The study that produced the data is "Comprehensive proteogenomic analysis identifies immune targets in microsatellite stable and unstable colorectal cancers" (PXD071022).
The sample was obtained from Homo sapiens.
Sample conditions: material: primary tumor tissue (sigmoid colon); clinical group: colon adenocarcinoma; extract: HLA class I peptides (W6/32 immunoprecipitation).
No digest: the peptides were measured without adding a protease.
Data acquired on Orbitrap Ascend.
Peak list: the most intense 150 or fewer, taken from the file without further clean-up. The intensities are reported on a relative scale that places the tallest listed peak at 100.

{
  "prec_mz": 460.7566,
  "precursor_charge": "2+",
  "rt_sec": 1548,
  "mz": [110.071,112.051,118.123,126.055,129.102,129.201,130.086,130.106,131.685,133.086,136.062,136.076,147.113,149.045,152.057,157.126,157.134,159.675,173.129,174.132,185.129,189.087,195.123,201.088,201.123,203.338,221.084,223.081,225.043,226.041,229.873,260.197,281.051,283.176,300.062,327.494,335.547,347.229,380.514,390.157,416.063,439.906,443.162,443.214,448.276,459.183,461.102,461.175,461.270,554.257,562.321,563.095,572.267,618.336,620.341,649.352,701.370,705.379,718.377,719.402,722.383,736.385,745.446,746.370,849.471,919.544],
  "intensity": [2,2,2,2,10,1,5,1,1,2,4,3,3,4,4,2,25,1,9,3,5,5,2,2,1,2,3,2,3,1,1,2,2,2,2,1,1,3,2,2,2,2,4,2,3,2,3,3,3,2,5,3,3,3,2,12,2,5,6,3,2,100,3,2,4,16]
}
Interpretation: ALSSNTSLK (confident, 99%)
Modified residues: none
Chemical formula: C38H69N11O15
Calculated monoisotopic mass: 919.4975 Da
Cleavages seen: 8 of 8
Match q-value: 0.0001
Protein: ER membrane protein complex subunit 5 (MMGT1, Q8N4V1)
Protein positions: 114-122
Protein's organism: Homo sapiens
Precursor neutral mass: 919.499 Da
Residues the ladder does not order: none
What each peak is: 129.102 -> y1-H2O, 130.086 -> y1-NH3, 130.106 -> y1-H2O 13C, 147.113 -> y1, 157.134 -> a2, 173.129 -> int. LS-CO, 174.132 -> int. LS-CO 13C, 185.129 -> b2, 189.087 -> int. TS, 201.123 -> int. LS, 260.197 -> y2, 347.229 -> y3, 448.276 -> y4, 562.321 -> y5, 649.352 -> y6, 718.377 -> y7-H2O, 736.385 -> y7, 849.471 -> y8